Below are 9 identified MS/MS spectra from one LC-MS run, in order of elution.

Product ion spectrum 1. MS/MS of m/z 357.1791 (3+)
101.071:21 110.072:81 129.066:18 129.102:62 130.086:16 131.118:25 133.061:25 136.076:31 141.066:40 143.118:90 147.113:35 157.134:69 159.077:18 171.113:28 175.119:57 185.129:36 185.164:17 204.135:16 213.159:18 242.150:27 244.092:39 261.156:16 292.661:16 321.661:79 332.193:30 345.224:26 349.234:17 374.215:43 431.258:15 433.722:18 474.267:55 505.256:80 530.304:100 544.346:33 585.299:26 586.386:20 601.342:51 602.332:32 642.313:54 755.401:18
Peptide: ADQLHGC[+57.0215]LR (prob. 99%)
Molecular formula: C43H72N16O14S; Error: +1.9 ppm; Explained intensity: 28%; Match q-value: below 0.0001
Peak identities:
101.071: Imm-Q
110.072: Imm-H
159.077: a2
175.119: y1
321.661: y5 2+
433.722: y7-NH3 2+
505.256: y4
642.313: y5
755.401: y6

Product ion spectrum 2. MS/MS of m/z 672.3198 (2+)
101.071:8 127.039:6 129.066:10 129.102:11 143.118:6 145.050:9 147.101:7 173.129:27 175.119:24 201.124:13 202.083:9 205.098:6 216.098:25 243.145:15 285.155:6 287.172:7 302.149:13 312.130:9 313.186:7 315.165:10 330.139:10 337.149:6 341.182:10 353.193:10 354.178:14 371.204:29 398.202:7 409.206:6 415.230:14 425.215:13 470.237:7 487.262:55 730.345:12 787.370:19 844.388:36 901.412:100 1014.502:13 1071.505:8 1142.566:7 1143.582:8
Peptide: GASGGLGGGGGEPGSAR (prob. 99%)
Molecular formula: C52H86N20O22; Error: +1.9 ppm; Explained intensity: 61%; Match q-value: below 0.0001; Species: Chlamydomonas reinhardtii
Peak identities:
101.071: a2
129.066: b2
175.119: y1
202.083: SGG internal
216.098: b3
285.155: GGLG internal
312.130: b5-H2O
315.165: SGGL internal
330.139: b5
425.215: b6-H2O
470.237: y5-NH3
487.262: y5
730.345: y8
787.370: y9
844.388: y10
901.412: y11
1014.502: y12
1071.505: y13

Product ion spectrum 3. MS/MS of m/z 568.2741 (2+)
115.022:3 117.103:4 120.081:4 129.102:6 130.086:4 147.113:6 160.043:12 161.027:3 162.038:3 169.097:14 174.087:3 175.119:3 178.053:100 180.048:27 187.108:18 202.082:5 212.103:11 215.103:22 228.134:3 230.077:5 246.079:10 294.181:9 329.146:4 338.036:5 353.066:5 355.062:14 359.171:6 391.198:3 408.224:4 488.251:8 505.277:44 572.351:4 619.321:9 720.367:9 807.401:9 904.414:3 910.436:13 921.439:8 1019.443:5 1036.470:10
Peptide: VDNSTNPNFK (prob. 99%)
Molecular formula: C48H74N14O18; Error: +2.7 ppm; Explained intensity: 49%; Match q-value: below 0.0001; Species: Chlamydomonas reinhardtii
Peak identities:
120.081: Imm-F
129.102: y1-H2O
130.086: y1-NH3
147.113: y1
174.087: NS-CO internal
187.108: a2
202.082: NS internal
212.103: NP internal
215.103: b2
230.077: DN internal
294.181: y2
329.146: b3
359.171: PNF internal
391.198: y3-NH3
408.224: y3
488.251: y4-NH3
505.277: y4
619.321: y5
720.367: y6
807.401: y7
904.414: y8-NH3
921.439: y8
1019.443: y9-NH3
1036.470: y9

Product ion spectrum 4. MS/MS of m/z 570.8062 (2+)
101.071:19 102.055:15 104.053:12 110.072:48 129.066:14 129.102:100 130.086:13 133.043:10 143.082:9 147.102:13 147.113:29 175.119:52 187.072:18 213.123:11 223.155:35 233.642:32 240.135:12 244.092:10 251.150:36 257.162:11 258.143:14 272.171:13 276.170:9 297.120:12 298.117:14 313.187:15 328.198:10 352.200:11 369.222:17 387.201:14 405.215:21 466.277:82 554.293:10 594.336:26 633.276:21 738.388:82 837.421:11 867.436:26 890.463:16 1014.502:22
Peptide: HLTAVDVSGNK (prob. 90%)
Molecular formula: C48H81N15O17; Error: +3.8 ppm; Explained intensity: 34%; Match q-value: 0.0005; Species: Chlamydomonas reinhardtii
Peak identities:
110.072: Imm-H
129.102: y1-H2O
130.086: y1-NH3
147.113: y1
223.155: a2
251.150: b2
352.200: b3
387.201: y4-H2O
405.215: y4
890.463: y9

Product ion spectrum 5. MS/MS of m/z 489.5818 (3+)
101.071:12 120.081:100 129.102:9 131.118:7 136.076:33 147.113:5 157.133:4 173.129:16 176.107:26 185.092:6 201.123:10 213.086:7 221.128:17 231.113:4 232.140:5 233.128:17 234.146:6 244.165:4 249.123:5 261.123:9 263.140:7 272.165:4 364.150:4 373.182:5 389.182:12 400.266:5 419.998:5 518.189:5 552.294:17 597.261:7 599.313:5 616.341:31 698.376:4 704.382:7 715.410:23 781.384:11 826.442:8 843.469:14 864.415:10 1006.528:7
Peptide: FTDPYQVSERPK (prob. 99%)
Molecular formula: C66H99N17O21; Error: +2.3 ppm; Explained intensity: 74%; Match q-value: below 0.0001
Peak identities:
101.071: Imm-Q
120.081: Imm-F
129.102: y1-H2O
136.076: Imm-Y
147.113: y1
185.092: DP-CO internal
213.086: DP internal
221.128: a2
231.113: b2-H2O
233.128: PY-CO internal
244.165: y2
249.123: b2
261.123: PY internal
364.150: b3
373.182: SER internal
389.182: PYQ internal
400.266: y3
552.294: y9 2+
599.313: y5-NH3
616.341: y5
698.376: y6-NH3
715.410: y6
826.442: y7-NH3
843.469: y7
1006.528: y8

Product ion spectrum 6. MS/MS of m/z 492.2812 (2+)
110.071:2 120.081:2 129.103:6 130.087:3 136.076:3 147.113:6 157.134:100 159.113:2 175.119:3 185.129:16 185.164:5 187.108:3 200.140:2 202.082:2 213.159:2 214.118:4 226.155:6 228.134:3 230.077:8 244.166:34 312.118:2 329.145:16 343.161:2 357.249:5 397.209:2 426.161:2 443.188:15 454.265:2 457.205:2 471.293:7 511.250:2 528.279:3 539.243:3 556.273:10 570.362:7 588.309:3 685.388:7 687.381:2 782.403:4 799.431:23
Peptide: AINDVNLPK (prob. 99%)
Molecular formula: C43H74N12O14; Error: +3.2 ppm; Explained intensity: 84%; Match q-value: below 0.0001
Peak identities:
129.103: y1-H2O
130.087: y1-NH3
147.113: y1
157.134: a2
185.129: b2
200.140: IN-CO internal
202.082: ND-CO internal
214.118: VN internal
226.155: y2-H2O
228.134: IN internal
230.077: ND internal
244.166: y2
329.145: NDV internal
343.161: IND internal
357.249: y3
443.188: NDVN internal
454.265: y4-NH3
471.293: y4
570.362: y5
685.388: y6
782.403: y7-NH3
799.431: y7

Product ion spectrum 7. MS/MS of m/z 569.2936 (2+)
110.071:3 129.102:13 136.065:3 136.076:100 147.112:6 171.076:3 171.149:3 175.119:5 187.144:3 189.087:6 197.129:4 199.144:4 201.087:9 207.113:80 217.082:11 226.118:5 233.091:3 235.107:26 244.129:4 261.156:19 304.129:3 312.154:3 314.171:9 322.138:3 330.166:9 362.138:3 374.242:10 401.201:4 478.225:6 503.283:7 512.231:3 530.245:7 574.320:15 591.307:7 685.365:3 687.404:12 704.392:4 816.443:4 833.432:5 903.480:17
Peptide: AYSELAEINK (prob. 99%)
Molecular formula: C50H80N12O18; Error: +1.1 ppm; Explained intensity: 84%; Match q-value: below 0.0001; Species: Chlamydomonas reinhardtii
Peak identities:
129.102: y1-H2O
136.076: Imm-Y
147.112: y1
189.087: SE-CO internal
201.087: AE internal
207.113: a2
217.082: SE internal
235.107: b2
244.129: y2-NH3
261.156: y2
304.129: b3-H2O
312.154: SEL-H2O internal
314.171: ELA internal
322.138: b3
330.166: SEL internal
374.242: y3
401.201: SELA internal
503.283: y4
574.320: y5
687.404: y6
816.443: y7
903.480: y8

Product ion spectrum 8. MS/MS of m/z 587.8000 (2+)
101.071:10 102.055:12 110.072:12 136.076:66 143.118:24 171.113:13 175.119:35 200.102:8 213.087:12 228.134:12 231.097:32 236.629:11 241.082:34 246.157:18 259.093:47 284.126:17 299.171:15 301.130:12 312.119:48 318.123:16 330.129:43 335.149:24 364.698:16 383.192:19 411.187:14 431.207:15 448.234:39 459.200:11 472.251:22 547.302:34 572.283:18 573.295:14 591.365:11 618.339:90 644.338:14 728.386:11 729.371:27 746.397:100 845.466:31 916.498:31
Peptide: EEAVQAVIC[+57.0215]R (prob. 99%)
Molecular formula: C48H83N15O17S; Error: +3.6 ppm; Explained intensity: 73%; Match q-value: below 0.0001; Species: Chlamydomonas reinhardtii
Peak identities:
101.071: Imm-Q
102.055: a1
143.118: AV-CO internal
171.113: AV internal
175.119: y1
200.102: QA internal
228.134: VQ internal
231.097: a2
241.082: b2-H2O
259.093: b2
299.171: AVQ internal
312.119: b3-H2O
318.123: y2-NH3
330.129: b3
335.149: y2
411.187: b4-H2O
431.207: y3-NH3
448.234: y3
547.302: y4
618.339: y5
729.371: y6-NH3
746.397: y6
845.466: y7
916.498: y8
Probably mixed in: YTGHIPASEYATPEAR, charge 3, m/z 588.29; its peaks: y2 246.157, b4 459.200, y4 472.251, b5 572.283, y5 573.295, y6 644.338

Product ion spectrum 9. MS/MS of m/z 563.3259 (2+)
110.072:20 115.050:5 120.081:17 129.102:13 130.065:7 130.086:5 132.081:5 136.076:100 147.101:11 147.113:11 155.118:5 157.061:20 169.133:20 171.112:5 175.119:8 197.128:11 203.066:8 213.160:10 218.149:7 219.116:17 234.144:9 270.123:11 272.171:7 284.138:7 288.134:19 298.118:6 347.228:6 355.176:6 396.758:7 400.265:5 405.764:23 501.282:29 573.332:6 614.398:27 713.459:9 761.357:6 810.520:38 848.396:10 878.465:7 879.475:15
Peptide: EWPVTLKPR (prob. 99%)
Molecular formula: C53H84N14O13; Error: +2.7 ppm; Explained intensity: 27%; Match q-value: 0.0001
Peak identities:
175.119: y1
272.171: y2
288.134: a2
298.118: b2-H2O
396.758: y7-H2O 2+
400.265: y3
405.764: y7 2+
614.398: y5
713.459: y6
810.520: y7

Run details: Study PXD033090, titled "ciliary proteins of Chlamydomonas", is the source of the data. The sample comes from Chlamydomonas reinhardtii. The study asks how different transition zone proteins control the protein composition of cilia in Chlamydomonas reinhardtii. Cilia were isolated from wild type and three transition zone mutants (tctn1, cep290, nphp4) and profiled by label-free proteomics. The proteins had been digested by trypsin. The fragmentation method was HCD, and the measurements were made on Q Exactive HF.